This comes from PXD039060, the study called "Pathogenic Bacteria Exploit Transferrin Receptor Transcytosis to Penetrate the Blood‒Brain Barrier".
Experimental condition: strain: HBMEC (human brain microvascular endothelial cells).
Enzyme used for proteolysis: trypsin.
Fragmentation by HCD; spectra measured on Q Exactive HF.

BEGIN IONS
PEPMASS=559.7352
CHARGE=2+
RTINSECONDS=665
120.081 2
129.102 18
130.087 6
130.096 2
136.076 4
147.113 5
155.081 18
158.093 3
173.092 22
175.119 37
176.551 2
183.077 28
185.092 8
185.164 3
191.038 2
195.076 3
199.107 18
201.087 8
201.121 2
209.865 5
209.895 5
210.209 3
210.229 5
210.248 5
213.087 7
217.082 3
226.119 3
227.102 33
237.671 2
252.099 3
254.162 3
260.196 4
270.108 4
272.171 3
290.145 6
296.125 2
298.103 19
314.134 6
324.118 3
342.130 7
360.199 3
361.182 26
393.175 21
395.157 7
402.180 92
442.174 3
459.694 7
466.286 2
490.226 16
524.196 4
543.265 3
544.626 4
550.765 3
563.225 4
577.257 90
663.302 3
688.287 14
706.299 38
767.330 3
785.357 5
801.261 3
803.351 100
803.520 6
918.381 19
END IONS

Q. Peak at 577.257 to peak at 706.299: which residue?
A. The gap is 129.042, which matches glutamate (E), residue mass 129.043.

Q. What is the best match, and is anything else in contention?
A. {"EADPESEADR": 0.99}

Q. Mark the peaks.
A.
y1-NH3+: 158.093
a2+: 173.092
y1+: 175.119
b2-H2O+: 183.077
int DP-CO: 185.092
int PE-CO: 199.107
b2+: 201.087
int DP: 213.087
int ES: 217.082
int PE: 227.102
y2+: 290.145
int PES-H2O: 296.125
b3-H2O+: 298.103
int PES: 314.134
int DPE-H2O: 324.118
int DPE: 342.130
y3+: 361.182
y7-H2O++: 393.175
b4-H2O+: 395.157
y7++: 402.180
y8++: 459.694
y4+: 490.226
b5-H2O+: 524.196
y5+: 577.257
y6-H2O+: 688.287
y6+: 706.299
y7+: 803.351
y8+: 918.381

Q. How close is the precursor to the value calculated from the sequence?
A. The error is +3.1 ppm, given a calculated m/z of 559.7335.